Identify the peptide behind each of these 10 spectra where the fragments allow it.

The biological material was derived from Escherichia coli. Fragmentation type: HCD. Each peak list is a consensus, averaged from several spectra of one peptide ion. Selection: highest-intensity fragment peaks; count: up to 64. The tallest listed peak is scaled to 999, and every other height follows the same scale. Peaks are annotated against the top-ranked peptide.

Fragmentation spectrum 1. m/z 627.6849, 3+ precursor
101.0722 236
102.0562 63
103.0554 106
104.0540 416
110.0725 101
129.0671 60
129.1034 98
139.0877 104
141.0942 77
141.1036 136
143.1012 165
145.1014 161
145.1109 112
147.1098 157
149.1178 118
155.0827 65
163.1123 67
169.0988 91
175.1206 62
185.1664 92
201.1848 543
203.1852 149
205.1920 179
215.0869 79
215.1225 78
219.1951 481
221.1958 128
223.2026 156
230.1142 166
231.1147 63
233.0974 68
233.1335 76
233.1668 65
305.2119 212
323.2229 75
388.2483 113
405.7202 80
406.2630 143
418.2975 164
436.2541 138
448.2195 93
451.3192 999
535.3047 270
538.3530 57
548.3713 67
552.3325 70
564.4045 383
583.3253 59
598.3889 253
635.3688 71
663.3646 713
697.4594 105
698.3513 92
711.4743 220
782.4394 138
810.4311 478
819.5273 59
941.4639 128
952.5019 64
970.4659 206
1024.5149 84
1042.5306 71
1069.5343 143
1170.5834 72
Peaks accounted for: y1 +K(+304.21) 451.3192, y2 +L 564.4045, y3 +F 711.4743, b1 +(+304.21)-T 406.2630, b2 +E 535.3047, b3 +Q 663.3646, b4 +F 810.4311, b5 +M 941.4639, b6 +T 1042.5306, b7 +Q 1170.5834, b6-H2O 1024.5149, a3 635.3688, a4 782.4394, Imm-Q 101.0722, Imm-E 102.0562, Imm-M 104.0540, tag ion 305.2119
Ranking:
1) (+304.21)-TEQFMTQFLK(+304.21) - firm, 99%

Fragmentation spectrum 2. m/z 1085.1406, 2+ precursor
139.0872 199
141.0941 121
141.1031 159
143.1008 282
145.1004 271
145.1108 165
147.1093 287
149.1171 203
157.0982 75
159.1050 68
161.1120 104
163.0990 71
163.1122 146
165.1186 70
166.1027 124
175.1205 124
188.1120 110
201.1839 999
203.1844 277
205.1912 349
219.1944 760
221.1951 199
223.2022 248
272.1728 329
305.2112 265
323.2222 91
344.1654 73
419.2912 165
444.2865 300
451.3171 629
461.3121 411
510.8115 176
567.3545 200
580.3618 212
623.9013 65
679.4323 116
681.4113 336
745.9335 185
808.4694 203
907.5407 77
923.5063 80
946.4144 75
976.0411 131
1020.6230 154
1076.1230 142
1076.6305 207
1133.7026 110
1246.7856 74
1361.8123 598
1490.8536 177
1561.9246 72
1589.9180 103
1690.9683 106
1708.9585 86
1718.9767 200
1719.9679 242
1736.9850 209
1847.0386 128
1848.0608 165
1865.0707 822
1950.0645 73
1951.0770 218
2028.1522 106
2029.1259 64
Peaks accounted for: y1 +K(+304.21) 451.3171, y2 +E 580.3618, y3 +V 679.4323, y5 +DE 923.5063, y12 1708.9585, b1 +(+304.21)-R 461.3121, b4 +PYS 808.4694, b5 +V 907.5407, b6 +I 1020.6230, b6²⁺ 510.8115, b7 +L 1133.7026, b7²⁺ 567.3545, b8 +L 1246.7856, b8²⁺ 623.9013, b9 +D 1361.8123, b9²⁺ 681.4113, b10 +E 1490.8536, b10²⁺ 745.9335, b11 +V 1589.9180, b12 +E 1718.9767, y12-H2O 1690.9683, a11 1561.9246, precursor-H2O²⁺ 1076.1230, precursor-NH3²⁺ 1076.6305, tag ion 305.2112, b12 M+1 1719.9679
Ranking:
1) (+304.21)-RPYSVILLDEVEK(+304.21) - firm, 99%

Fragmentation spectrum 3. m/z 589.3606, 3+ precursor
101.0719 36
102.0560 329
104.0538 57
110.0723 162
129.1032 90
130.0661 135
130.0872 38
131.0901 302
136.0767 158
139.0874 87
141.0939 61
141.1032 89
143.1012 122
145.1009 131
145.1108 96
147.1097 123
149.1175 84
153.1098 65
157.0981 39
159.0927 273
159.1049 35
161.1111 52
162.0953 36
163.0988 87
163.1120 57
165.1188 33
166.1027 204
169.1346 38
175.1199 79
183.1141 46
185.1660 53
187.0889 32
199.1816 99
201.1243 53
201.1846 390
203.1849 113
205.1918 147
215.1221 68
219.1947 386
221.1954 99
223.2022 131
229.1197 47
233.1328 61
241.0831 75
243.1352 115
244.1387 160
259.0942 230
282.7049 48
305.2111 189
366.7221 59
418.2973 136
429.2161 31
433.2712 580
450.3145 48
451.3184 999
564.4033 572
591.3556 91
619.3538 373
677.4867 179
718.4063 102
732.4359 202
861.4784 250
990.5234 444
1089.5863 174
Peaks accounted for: y1 +K(+304.21) 451.3184, y2 +L 564.4033, y2²⁺ 282.7049, y3 +L 677.4867, b1 +(+304.21)-Q 433.2712, b2 +W 619.3538, b3 +L 732.4359, b4 +E 861.4784, b5 +E 990.5234, b6 +V 1089.5863, a2 591.3556, internal EV-CO 201.1243, internal EV 229.1197, internal EE-H2O 241.0831, internal LE 243.1352, internal EE 259.0942, internal WLE 429.2161, Imm-Q 101.0719, Imm-E 102.0560, Imm-W 159.0927, tag ion 305.2111
Ranking:
1) (+304.21)-QWLEEVLLK(+304.21) - firm, 99%

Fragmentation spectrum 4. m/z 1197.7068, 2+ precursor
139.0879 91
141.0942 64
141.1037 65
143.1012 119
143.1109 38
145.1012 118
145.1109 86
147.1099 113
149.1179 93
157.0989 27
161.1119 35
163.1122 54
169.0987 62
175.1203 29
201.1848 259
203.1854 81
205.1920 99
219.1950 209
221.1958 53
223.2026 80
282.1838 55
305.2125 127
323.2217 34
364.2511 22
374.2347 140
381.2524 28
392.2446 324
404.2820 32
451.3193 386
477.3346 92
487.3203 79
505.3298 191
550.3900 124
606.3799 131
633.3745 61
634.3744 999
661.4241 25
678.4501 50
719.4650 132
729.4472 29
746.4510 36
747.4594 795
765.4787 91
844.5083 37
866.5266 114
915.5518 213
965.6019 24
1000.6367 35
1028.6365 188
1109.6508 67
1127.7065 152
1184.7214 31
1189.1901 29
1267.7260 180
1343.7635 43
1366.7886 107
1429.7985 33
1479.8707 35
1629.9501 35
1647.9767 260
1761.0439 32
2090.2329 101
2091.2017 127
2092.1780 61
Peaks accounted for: y1 +K(+304.21) 451.3193, y2 +V 550.3900, y3 +Q 678.4501, y4 +S 765.4787, y5 +T 866.5266, y6 +V 965.6019, y8 +GS 1109.6508, y10 +GT 1267.7260, y11 +V 1366.7886, y12 +I 1479.8707, y14 +PA 1647.9767, y15 +L 1761.0439, b1 +(+304.21)-S 392.2446, b2 +L 505.3298, b3 +E 634.3744, b4 +L 747.4594, b5 +P 844.5083, b6 +A 915.5518, b7 +I 1028.6365, b8 +V 1127.7065, b9 +G 1184.7214, b14 1629.9501, y3-NH3 661.4241, b2-H2O 487.3203, b4-H2O 729.4472, a1 364.2511, a2 477.3346, a3 606.3799, a4 719.4650, a7 1000.6367, precursor-NH3²⁺ 1189.1901, internal PA-CO 141.1037, internal VG 157.0989, internal PA 169.0987, internal LPA 282.1838, internal PAIV 381.2524, tag ion 305.2125
Ranking:
1) (+304.21)-SLELPAIVGTGSVTSQVK(+304.21) - firm, 99%

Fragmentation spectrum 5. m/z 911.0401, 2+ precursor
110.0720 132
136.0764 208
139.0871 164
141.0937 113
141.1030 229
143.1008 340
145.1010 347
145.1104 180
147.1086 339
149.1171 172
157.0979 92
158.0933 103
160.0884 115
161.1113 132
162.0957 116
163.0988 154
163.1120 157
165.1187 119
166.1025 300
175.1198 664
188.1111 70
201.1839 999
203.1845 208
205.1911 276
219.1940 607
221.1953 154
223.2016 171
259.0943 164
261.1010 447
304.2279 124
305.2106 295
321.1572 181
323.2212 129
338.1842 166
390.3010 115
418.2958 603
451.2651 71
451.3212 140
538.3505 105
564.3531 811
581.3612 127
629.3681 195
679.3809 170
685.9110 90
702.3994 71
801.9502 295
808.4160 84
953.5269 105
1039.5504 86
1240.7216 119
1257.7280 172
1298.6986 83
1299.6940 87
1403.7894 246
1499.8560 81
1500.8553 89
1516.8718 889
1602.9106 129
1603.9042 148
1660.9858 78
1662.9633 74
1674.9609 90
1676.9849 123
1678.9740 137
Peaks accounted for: y1 +R 175.1198, y2 +Y 338.1842, y3 +I 451.2651, y4 +L 564.3531, y5 +D 679.3809, y6 +E 808.4160, y7 +K(+304.21) 1240.7216, y8 +Y 1403.7894, y8²⁺ 702.3994, b1 +(+304.21)-L 418.2958, b2 +Y 581.3612, b5 +K(+304.21)ED 1257.7280, b5²⁺ 629.3681, b6²⁺ +L 685.9110, y1-NH3 158.0933, y2-NH3 321.1572, a1 390.3010, Imm-Y 136.0764, tag ion 305.2106
Ranking:
1) (+304.21)-LYK(+304.21)EDLIYR - firm, 99%

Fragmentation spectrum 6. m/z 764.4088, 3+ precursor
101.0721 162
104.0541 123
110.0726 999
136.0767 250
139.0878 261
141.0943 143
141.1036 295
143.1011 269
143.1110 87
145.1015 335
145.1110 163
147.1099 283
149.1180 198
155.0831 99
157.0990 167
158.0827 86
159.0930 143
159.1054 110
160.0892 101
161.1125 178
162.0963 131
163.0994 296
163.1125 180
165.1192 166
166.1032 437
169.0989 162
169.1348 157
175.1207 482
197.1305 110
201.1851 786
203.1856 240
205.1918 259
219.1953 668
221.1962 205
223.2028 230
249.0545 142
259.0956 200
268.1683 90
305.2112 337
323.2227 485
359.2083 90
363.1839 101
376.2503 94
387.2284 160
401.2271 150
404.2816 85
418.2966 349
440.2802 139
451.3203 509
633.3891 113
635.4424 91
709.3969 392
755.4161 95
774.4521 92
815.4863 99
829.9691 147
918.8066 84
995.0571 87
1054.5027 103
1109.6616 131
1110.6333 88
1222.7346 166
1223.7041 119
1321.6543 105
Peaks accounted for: y1 +R 175.1207, y9 1054.5027, y12 +PAV 1321.6543, b3 +(+304.21)-TLN 633.3891, b5-H2O 815.4863, Imm-H 110.0726, Imm-Y 136.0767, tag ion 305.2112
Ranking:
1) (+304.21)-TLNLSHPAVVDYASAC(+57.02)LR - tentative, 60%
2) (+304.21)-LGDRVEVRVEAVNMDER - speculative, 10%

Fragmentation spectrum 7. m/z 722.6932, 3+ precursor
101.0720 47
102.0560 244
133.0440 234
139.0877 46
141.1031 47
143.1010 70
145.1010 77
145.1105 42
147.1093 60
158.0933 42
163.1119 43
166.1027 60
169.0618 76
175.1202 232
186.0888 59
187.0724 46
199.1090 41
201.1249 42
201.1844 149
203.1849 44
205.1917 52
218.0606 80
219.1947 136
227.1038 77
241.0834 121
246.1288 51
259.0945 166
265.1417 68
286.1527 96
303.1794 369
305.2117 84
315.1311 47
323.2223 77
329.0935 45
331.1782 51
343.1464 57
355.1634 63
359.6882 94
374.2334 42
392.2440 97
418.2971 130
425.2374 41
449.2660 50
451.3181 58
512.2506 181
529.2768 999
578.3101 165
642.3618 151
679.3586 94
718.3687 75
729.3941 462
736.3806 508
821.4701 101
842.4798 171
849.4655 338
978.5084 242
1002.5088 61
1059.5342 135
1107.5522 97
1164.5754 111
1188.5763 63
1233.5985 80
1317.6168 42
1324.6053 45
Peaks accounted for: y1 +R 175.1202, y2 +Q 303.1794, y4 +PE 529.2768, y4²⁺ 265.1417, y5 +I 642.3618, y6 +S 729.3941, y7 +L 842.4798, y8 +C(+57.02) 1002.5088, y9 +G 1059.5342, y10 +E 1188.5763, y11 +E 1317.6168, b1 +(+304.21)-S 392.2440, b2 +G 449.2660, b3 +E 578.3101, b4 +T 679.3586, b5 +G 736.3806, b6 +I 849.4655, b7 +E 978.5084, b8 +E 1107.5522, b9 +G 1164.5754, b10 +C(+57.02) 1324.6053, y1-NH3 158.0933, y2-NH3 286.1527, y4-NH3 512.2506, b5-H2O 718.3687, a6 821.4701, internal GE-H2O 169.0618, internal GE 187.0724, internal PE-CO 199.1090, internal LS 201.1249, internal GC(+57.02) 218.0606, internal PE 227.1038, internal EE-H2O 241.0834, internal EE 259.0945, internal PEQ 355.1634, Imm-Q 101.0720, Imm-E 102.0560, Imm-C(cam) 133.0440, tag ion 305.2117
Ranking:
1) (+304.21)-SGETGIEEGC(+57.02)LSIPEQR - firm, 99%

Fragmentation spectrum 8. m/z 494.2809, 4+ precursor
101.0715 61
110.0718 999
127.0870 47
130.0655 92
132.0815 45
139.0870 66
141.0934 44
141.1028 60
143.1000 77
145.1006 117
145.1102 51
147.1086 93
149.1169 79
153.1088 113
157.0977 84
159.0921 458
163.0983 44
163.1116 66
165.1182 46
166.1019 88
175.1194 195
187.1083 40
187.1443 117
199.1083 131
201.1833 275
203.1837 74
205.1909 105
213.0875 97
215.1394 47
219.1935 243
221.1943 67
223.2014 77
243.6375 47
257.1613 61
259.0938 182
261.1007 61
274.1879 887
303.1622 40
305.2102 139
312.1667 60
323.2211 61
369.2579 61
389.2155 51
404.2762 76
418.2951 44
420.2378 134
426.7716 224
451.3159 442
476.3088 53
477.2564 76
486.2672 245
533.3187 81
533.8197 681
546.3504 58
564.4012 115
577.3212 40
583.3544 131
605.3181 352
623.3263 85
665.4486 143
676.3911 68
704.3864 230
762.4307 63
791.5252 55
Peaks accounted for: y1 +R 175.1194, y2 +V 274.1879, y3 +D 389.2155, y4 +P 486.2672, y4²⁺ 243.6375, y5 +H 623.3263, y5²⁺ 312.1667, b1²⁺ +(+304.21)-K(+304.21) 369.2579, b2²⁺ +D 426.7716, b3²⁺ +V 476.3088, b4²⁺ +D 533.8197, b5²⁺ +V 583.3544, b6²⁺ +W 676.3911, y2-NH3 257.1613, y5-H2O 605.3181, y5-H2O²⁺ 303.1622, internal PD 213.0875, Imm-H 110.0718, Imm-W 159.0921, tag ion 305.2102
Ranking:
1) (+304.21)-K(+304.21)DVDVWHPDVR - firm, 99%

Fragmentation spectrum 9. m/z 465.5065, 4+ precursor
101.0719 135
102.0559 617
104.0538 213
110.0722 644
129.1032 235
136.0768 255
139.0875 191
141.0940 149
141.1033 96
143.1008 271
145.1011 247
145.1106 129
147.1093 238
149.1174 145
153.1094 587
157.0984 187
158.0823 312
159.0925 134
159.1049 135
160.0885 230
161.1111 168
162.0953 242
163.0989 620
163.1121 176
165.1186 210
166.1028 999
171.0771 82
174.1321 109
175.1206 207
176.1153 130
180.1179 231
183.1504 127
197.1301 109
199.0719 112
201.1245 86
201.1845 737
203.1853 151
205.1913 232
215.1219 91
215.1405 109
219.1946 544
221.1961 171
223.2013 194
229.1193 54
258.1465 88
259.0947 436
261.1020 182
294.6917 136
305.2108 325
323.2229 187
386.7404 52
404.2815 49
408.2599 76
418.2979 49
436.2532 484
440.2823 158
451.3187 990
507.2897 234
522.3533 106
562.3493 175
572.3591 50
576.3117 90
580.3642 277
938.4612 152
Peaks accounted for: y1 +K(+304.21) 451.3187, y2 +E 580.3642, b1 +(+304.21)-M 436.2532, b2 +A 507.2897, b7 938.4612, y2-H2O 562.3493, b3-H2O 576.3117, a1 408.2599, Imm-E 102.0559, Imm-M 104.0538, tag ion 305.2108
Ranking:
1) (+304.21)-MASTEGGVEIEK(+304.21) - good, 90%

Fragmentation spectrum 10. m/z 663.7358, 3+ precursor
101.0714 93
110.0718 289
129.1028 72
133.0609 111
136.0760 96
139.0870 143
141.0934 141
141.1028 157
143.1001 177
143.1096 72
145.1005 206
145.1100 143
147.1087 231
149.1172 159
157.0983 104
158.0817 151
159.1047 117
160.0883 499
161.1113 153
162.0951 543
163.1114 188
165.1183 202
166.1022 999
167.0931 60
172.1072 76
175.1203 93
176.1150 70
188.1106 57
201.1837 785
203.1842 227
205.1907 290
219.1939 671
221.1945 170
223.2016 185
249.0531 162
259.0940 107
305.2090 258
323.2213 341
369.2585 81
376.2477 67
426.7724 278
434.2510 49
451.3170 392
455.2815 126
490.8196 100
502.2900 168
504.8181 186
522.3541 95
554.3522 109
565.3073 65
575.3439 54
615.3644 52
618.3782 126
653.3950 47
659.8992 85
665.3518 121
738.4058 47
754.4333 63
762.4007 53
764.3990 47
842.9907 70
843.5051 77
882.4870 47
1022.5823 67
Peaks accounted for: y1 +K(+304.21) 451.3170, y2 +A 522.3541, y3 +M 653.3950, y4 +T 754.4333, b1²⁺ +(+304.21)-K(+304.21) 369.2585, b2²⁺ +D 426.7724, b3²⁺ +G 455.2815, b4²⁺ +V 504.8181, b5²⁺ +V 554.3522, b6²⁺ +Q 618.3782, b7-H2O²⁺ 659.8992, Imm-Q 101.0714, tag ion 305.2090
Ranking:
1) (+304.21)-K(+304.21)DGVVQTMAK(+304.21) - good, 90%